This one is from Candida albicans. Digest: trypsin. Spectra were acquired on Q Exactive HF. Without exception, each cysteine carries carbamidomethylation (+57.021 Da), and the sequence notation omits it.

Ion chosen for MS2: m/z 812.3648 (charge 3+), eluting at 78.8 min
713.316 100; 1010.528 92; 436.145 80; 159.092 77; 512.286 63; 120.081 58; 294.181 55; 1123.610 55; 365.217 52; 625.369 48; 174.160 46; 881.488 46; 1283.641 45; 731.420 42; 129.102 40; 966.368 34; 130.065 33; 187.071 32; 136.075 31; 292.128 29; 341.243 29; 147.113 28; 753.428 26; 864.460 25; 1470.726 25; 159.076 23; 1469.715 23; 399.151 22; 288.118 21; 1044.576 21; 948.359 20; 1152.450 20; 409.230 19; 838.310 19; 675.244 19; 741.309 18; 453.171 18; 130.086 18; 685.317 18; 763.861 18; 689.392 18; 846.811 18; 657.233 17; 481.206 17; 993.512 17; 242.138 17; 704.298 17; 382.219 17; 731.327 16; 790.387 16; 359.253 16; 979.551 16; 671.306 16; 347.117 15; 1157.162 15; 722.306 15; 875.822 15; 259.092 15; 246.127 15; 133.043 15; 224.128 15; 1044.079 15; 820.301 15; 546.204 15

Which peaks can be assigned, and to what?
y1 +K (147.113); y2 +F (294.181); y3 +A (365.217); y4 +F (512.286); y5 +L (625.369); y6 +Q (753.428); y7 +Q (881.488); y8 +E (1010.528); y9 +I (1123.610); y10 +C (1283.641); y11 +W (1469.715); b2 +GE (187.071); b3 +T (288.118); b5 +EE (546.204); b6 +E (675.244); b7 +Y (838.310); b8 +Q (966.368); b9 +W (1152.450); y1-H2O (129.102); y1-NH3 (130.086); y7-NH3 (864.460); y12-H2O++ (790.387); b4-H2O (399.151); b6-H2O (657.233); b7-H2O (820.301); b8-H2O (948.359); a2 (159.076); internal-EE (259.092); internal-YQ (292.128); internal-WC (347.117); Imm-F (120.081); Imm-C(cam) (133.043); Imm-Y (136.075); Imm-W (159.092); y11 M+1 (1470.726)

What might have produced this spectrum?
GETEEEYQWCIEQQLFAFK (high)

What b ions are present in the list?
b2, b3, b5, b6, b7, b8 and b9.

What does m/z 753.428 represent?
Identity of m/z 753.428: y6 - the last 6 residues (QLFAFK), charge 1+.

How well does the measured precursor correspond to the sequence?
The error is -2.5 ppm, given a calculated m/z of 812.3669.

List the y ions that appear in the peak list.
y1, y2, y3, y4, y5, y6, y7, y8, y9, y10 and y11.